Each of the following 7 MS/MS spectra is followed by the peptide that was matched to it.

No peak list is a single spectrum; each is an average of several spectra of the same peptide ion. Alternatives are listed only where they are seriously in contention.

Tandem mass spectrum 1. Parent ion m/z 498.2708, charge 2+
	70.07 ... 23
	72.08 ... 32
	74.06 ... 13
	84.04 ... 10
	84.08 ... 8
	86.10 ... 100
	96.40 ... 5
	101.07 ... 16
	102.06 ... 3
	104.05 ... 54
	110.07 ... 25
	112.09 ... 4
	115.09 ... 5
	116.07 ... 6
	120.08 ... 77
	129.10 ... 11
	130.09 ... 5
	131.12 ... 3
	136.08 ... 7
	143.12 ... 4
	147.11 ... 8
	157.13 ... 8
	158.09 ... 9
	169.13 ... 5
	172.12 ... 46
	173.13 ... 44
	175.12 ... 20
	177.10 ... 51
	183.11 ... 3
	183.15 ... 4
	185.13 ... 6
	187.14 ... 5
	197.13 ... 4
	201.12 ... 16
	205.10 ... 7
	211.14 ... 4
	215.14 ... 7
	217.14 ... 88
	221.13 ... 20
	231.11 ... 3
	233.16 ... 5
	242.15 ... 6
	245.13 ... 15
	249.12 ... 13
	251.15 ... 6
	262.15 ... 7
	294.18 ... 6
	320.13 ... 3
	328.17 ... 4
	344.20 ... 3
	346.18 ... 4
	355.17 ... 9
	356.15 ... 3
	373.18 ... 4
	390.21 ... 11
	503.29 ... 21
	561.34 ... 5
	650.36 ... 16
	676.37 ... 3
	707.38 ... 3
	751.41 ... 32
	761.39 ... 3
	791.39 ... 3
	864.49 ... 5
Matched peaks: 86.10 -> imm L/I, 217.14 -> a(2), 120.08 -> imm F, 104.05 -> imm M, 751.41 -> y(6), 503.29 -> y(4), 175.12 -> y(1), 221.13 -> int. TF-CO, 101.07 -> imm Q, 650.36 -> y(5), 245.13 -> b(2), 74.06 -> imm T, 249.12 -> int. TF, 390.21 -> y(3), 84.04 -> imm Q-NH3, 158.09 -> y(1)-NH3, 215.14 -> int. LT, 262.15 -> y(2), 242.15 -> int. LQ, 187.14 -> int. LT-CO, 864.49 -> y(7), 373.18 -> y(3)-NH3, 346.18 -> b(3), 112.09 -> imm R-NH3, 328.17 -> b(3)-H2O, 197.13 -> int. LT-H2O, 231.11 -> int. TF-H2O
Assignment: MLTFLQSR
Assignment confidence: 99%
Other possibilities: none found

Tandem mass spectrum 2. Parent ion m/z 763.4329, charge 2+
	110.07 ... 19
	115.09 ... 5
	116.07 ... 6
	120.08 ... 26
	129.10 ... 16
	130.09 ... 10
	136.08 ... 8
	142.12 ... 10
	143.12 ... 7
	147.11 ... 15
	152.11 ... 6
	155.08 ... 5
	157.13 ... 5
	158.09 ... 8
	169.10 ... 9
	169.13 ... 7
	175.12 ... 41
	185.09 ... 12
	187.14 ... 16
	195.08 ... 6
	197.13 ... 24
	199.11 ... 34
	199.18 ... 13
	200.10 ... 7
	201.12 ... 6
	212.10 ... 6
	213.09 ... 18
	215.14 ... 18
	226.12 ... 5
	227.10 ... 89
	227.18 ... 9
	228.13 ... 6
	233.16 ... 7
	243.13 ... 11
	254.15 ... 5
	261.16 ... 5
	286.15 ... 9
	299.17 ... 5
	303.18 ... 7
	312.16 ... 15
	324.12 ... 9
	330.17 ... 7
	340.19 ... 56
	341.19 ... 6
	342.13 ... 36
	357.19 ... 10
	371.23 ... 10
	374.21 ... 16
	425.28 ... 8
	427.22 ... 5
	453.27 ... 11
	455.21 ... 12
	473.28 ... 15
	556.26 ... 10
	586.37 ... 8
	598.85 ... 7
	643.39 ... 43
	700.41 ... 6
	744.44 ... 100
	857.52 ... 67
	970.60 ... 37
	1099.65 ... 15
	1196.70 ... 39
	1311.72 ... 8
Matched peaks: 744.44 -> y(7), 227.10 -> int. PE, 857.52 -> y(8), 340.19 -> int. PEL, 643.39 -> y(6), 175.12 -> y(1), 1196.70 -> y(11), 970.60 -> y(9), 342.13 -> int. DPE, 199.11 -> int. PE-CO, 197.13 -> b(2)-H2O, 213.09 -> int. DP, 215.14 -> b(2), 187.14 -> a(2), 374.21 -> y(3), 1099.65 -> y(10), 473.28 -> y(4), 312.16 -> b(3)-H2O, 199.18 -> int. LI-CO, 455.21 -> int. DPEL, 185.09 -> int. DP-CO, 243.13 -> int. EL, 453.27 -> int. PELI, 556.26 -> b(5), 357.19 -> y(3)-NH3, 371.23 -> int. TGLV, 286.15 -> y(2)-NH3, 227.18 -> int. LI, 324.12 -> int. DPE-H2O, 158.09 -> y(1)-NH3, 1311.72 -> y(12), 586.37 -> y(5), 330.17 -> b(3), 598.85 -> y(11)^2+, 303.18 -> y(2), 200.10 -> int. AQ, 341.19 -> int. PEL isotope, 299.17 -> int. VAQ, 427.22 -> b(4)
Assignment: LTDPELITGLVAQR
Assignment confidence: 99%
Other possibilities: none found

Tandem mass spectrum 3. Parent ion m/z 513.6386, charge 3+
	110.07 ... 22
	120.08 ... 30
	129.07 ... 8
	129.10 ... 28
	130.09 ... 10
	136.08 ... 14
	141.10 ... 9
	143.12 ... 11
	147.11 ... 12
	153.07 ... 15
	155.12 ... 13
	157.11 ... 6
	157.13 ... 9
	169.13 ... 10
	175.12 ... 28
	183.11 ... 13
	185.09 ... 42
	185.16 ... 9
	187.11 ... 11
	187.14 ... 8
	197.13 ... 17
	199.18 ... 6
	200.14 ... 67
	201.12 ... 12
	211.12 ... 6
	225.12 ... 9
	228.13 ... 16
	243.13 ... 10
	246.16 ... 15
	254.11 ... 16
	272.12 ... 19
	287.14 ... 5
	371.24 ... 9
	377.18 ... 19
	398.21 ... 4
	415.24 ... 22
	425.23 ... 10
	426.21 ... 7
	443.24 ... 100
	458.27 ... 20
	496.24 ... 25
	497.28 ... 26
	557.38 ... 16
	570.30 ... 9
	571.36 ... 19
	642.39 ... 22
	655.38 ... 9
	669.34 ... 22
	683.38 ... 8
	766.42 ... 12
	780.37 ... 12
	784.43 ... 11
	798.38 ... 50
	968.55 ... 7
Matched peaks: 175.12 -> y(1), 642.39 -> y(6), 458.27 -> y(4), 571.36 -> y(5), 766.42 -> b(7)-H2O, 784.43 -> b(7), 655.38 -> a(6), 371.24 -> y(3), 570.30 -> b(5), 683.38 -> b(6), 968.55 -> b(9), 157.11 -> y(1)-H2O
Assignment: LRNEGITLALSPVR
Assignment confidence: 99%
Other possibilities: none found

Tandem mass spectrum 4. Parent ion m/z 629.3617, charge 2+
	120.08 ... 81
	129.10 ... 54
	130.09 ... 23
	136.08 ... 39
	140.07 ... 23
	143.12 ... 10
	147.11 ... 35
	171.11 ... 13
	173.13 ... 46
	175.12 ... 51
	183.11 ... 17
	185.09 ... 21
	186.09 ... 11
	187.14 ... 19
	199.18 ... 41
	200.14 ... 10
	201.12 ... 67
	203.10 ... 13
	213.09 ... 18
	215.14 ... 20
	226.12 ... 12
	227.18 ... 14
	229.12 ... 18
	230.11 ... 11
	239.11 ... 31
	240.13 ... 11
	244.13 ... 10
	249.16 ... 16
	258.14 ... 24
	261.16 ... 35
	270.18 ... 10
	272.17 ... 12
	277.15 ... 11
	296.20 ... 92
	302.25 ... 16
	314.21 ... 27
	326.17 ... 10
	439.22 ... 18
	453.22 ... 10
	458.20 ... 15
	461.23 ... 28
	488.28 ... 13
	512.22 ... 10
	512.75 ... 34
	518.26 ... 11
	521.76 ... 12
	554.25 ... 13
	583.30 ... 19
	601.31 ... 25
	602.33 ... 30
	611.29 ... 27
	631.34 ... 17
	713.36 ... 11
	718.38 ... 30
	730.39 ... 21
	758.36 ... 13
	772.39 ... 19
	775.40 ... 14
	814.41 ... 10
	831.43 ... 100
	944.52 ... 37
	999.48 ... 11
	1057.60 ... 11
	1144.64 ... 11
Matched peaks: 831.43 -> y(7), 296.20 -> b(3)-H2O, 201.12 -> b(2), 129.10 -> y(1)-H2O, 173.13 -> a(2), 944.52 -> y(8), 147.11 -> y(1), 261.16 -> y(2), 602.33 -> y(5), 314.21 -> b(3), 130.09 -> y(1)-NH3, 730.39 -> y(6), 183.11 -> b(2)-H2O, 458.20 -> int. TQNN, 488.28 -> y(4), 1144.64 -> y(10), 1057.60 -> y(9), 713.36 -> y(6)-NH3, 244.13 -> y(2)-NH3, 814.41 -> y(7)-NH3
Assignment: LSLITQNNINK
Assignment confidence: 99%
Other possibilities: none found

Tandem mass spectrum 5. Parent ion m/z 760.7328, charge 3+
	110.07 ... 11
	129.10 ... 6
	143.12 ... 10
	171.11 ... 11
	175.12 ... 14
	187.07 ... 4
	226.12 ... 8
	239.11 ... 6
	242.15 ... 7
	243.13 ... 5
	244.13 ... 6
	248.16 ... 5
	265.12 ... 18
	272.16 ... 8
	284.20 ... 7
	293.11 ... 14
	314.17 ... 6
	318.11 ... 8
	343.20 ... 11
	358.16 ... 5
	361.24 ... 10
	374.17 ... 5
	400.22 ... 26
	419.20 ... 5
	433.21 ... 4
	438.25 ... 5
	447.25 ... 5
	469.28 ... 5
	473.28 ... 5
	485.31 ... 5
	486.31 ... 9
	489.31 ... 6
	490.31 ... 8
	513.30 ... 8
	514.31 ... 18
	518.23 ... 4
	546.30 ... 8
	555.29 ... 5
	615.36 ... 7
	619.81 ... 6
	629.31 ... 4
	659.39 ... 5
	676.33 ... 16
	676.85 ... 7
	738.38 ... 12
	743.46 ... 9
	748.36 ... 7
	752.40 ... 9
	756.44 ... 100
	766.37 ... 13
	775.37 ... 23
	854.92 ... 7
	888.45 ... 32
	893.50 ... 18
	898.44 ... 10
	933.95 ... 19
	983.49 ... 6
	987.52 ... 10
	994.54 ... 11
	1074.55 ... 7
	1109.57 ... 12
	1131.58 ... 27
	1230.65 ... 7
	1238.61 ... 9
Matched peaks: 756.44 -> y(8), 893.50 -> y(9), 175.12 -> y(1), 1109.57 -> y(11), 343.20 -> int. LSAA, 994.54 -> y(10), 110.07 -> imm H, 1238.61 -> y(12), 752.40 -> y(15)-H2O^2+, 272.16 -> int. LSA, 546.30 -> y(6), 284.20 -> int. GIL, 619.81 -> y(12)^2+, 438.25 -> y(9)-H2O^2+, 358.16 -> int. LED, 659.39 -> y(7), 555.29 -> y(11)^2+, 447.25 -> y(9)^2+
Assignment: LPMSMAKGILEDTHPLSAAAAR
Assignment confidence: 90%
Other possibilities: none found

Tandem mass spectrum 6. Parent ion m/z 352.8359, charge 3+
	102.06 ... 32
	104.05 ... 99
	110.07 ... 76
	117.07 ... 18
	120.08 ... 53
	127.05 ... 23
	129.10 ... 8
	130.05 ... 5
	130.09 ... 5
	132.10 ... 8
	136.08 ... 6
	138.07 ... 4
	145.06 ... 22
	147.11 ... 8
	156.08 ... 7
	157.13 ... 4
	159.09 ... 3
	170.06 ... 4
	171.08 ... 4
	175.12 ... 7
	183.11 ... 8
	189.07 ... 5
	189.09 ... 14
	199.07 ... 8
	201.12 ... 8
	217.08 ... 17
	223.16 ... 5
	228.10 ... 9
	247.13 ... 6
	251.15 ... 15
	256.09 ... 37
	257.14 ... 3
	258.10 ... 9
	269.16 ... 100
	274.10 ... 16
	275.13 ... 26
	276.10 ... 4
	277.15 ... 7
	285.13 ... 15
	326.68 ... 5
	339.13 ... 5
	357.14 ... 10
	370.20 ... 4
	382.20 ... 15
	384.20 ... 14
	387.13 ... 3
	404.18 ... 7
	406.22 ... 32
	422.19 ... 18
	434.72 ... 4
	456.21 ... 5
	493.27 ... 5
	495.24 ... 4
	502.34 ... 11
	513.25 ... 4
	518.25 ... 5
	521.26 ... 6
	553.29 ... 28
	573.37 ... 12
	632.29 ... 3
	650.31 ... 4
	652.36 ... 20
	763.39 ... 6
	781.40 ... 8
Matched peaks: 269.16 -> y(2), 104.05 -> imm M, 110.07 -> imm H, 120.08 -> imm F, 256.09 -> int. GSE-H2O, 406.22 -> y(3), 102.06 -> imm E, 553.29 -> y(4), 275.13 -> int. HH, 127.05 -> int. GS-H2O, 145.06 -> int. GS, 652.36 -> y(5), 422.19 -> int. FHH, 117.07 -> int. GS-CO, 217.08 -> int. SE, 274.10 -> int. GSE, 285.13 -> int. FH, 251.15 -> y(2)-H2O, 382.20 -> y(6)-H2O^2+, 189.09 -> int. SE-CO, 384.20 -> int. VFH, 132.10 -> y(1), 199.07 -> int. SE-H2O, 781.40 -> y(6), 277.15 -> y(4)^2+, 247.13 -> int. HH-CO, 763.39 -> y(6)-H2O, 521.26 -> int. VFHH, 189.07 -> b(2), 326.68 -> y(5)^2+, 434.72 -> y(7)^2+, 513.25 -> int. EVFH, 276.10 -> b(3), 257.14 -> int. FH-CO, 387.13 -> b(4)-H2O
Assignment: MGSEVFHHL
Assignment confidence: 99%
Other possibilities: none found

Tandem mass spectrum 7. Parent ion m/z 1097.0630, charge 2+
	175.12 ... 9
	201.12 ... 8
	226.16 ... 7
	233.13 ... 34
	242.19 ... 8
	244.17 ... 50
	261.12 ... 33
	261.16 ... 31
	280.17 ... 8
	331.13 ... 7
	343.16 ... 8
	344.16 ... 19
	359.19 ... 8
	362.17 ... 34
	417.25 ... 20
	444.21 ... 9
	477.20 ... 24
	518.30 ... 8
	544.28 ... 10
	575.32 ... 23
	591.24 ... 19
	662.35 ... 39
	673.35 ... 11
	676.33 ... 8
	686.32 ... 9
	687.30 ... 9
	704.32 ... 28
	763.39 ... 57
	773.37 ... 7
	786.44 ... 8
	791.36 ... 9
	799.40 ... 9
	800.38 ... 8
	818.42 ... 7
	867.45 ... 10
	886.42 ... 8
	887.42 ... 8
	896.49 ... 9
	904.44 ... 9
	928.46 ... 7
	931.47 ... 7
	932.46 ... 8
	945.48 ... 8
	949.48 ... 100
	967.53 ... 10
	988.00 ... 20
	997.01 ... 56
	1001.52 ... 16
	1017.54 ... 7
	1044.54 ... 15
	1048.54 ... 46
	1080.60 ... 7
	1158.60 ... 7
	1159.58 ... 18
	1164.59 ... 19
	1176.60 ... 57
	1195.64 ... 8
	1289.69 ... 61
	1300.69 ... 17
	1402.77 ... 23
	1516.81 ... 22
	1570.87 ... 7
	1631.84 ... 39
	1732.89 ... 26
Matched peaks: 949.48 -> y(9), 1289.69 -> y(12), 763.39 -> y(8), 1176.60 -> y(11), 997.01 -> y(18)^2+, 1048.54 -> y(10), 1631.84 -> y(15), 662.35 -> y(7), 362.17 -> int. PYT, 233.13 -> int. PY-CO, 261.12 -> int. PY, 261.16 -> y(2), 704.32 -> int. PYTN[+0.9840]NI, 1732.89 -> y(16), 477.20 -> int. PYTN[+0.9840], 1402.77 -> y(13), 575.32 -> y(6), 1516.81 -> y(14), 417.25 -> y(4), 988.00 -> y(18)-H2O^2+, 591.24 -> int. PYTN[+0.9840]N, 344.16 -> int. PYT-H2O, 1159.58 -> y(11)-NH3, 544.28 -> b(5)-H2O, 904.44 -> b(8), 444.21 -> int. TN[+0.9840]NI, 791.36 -> b(7), 518.30 -> y(5), 887.42 -> b(8)-NH3, 343.16 -> int. N[+0.9840]NI, 280.17 -> b(3)-H2O, 201.12 -> b(2), 1158.60 -> y(11)-H2O, 331.13 -> int. TN[+0.9840]N, 931.47 -> y(9)-H2O
Assignment: LSPYTN[+0.9840]NIIQVWTSGTGVNK
Assignment confidence: 85%
Other possibilities: LSPYTNN[+0.9840]IIQVWTSGTGVNK 15%
These differ only in where the modification sits.

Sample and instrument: Species of origin: Escherichia coli. Which fragmentation method? HCD.